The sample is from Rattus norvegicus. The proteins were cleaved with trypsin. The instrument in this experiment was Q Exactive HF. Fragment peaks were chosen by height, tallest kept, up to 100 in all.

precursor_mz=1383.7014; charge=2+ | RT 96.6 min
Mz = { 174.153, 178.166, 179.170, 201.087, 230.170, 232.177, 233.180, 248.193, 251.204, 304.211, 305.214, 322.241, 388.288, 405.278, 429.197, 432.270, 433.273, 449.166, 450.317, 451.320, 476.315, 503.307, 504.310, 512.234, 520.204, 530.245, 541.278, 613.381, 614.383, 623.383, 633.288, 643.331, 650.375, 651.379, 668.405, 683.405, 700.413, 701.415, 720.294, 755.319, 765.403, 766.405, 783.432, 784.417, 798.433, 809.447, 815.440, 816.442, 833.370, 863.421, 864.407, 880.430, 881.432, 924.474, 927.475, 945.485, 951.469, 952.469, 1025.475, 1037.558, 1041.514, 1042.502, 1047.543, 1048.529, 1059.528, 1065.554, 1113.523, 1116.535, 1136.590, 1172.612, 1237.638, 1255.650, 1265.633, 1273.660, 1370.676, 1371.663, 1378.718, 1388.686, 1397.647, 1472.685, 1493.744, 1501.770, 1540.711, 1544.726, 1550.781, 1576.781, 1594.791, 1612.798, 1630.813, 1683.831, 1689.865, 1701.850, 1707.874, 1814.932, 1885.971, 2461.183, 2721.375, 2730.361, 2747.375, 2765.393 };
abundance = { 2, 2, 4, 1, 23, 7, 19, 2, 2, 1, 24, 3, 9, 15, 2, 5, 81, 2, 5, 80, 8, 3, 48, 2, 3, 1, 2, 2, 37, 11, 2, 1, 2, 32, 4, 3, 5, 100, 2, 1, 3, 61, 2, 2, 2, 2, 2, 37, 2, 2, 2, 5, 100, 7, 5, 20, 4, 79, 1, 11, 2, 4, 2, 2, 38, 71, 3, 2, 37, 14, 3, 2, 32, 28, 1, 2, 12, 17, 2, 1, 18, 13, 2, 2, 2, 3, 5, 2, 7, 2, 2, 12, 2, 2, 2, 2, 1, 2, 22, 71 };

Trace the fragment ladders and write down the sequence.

Taking the precursor at m/z 1383.7014 with its charge of 2+, we get a neutral mass of 2765.388 Da.

From the C-terminus, the y series, with water plus one proton (19.018) as its origin:
y1 451.320: +432.302 = K(+304.21)
y2 614.383: +163.063 = Y
y3 701.415: +87.032 = S
y4 816.442: +115.027 = D
y5 945.485: +129.043 = E
y6 1059.528: +114.043 = N
y7 1172.612: +113.084 = L/I
y8 1273.660: +101.048 = T
y9 1388.686: +115.026 = D
y10 1501.770: +113.084 = L/I
y11 1630.813: +129.043 = E
y12 1701.850: +71.037 = A
y13 1814.932: +113.082 = L/I
y14 1885.971: +71.039 = A
Whole peptide (MH+) minus the last y ion: 880.42 = a stretch of undetermined residues

b fragments, read from the N-terminus, starting with one proton (1.007):
b1 433.273: +432.266 = Q with the terminal +304.21
b2 504.310: +71.037 = A
b3 651.379: +147.069 = F
b4 766.405: +115.026 = D
b5 881.432: +115.027 = D
b6 952.469: +71.037 = A
b7 1065.554: +113.085 = L/I
b8 1136.590: +71.036 = A
b9 1265.633: +129.043 = E
b10 1378.718: +113.085 = L/I
b11 1493.744: +115.026 = D
b12 1594.791: +101.047 = T
b13 1707.874: +113.083 = L/I

The match is [+304.2071]-QAFDDAIAELDTLNEDSYK[+304.2071] (calculated mass 2765.389 Da). Caveat: nothing in these steps tells L from I.

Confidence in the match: 0.99
Peak annotations:
- 201.087: int(AE)
- 305.214: whole tag
- 405.278: a1
- 429.197: int(AELD)
- 433.273: b1
- 449.166: int(AFDD)
- 451.320: y1
- 476.315: a2
- 504.310: b2
- 614.383: y2
- 623.383: a3
- 651.379: b3
- 683.405: y3-H2O
- 701.415: y3
- 766.405: b4
- 798.433: y4-H2O
- 816.442: y4
- 863.421: b5-H2O
- 864.407: b5-NH3
- 881.432: b5
- 924.474: a6
- 927.475: y5-H2O
- 945.485: y5
- 952.469: b6
- 1037.558: a7
- 1041.514: y6-H2O
- 1042.502: y6-NH3
- 1047.543: b7-H2O
- 1048.529: b7-NH3
- 1059.528: y6
- 1065.554: b7
- 1136.590: b8
- 1172.612: y7
- 1237.638: a9
- 1255.650: y8-H2O
- 1265.633: b9
- 1273.660: y8
- 1370.676: y9-H2O
- 1371.663: y9-NH3
- 1378.718: b10
- 1388.686: y9
- 1493.744: b11
- 1501.770: y10
- 1576.781: b12-H2O
- 1594.791: b12
- 1612.798: y11-H2O
- 1630.813: y11
- 1683.831: y12-H2O
- 1689.865: b13-H2O
- 1701.850: y12
- 1707.874: b13
- 1814.932: y13
- 1885.971: y14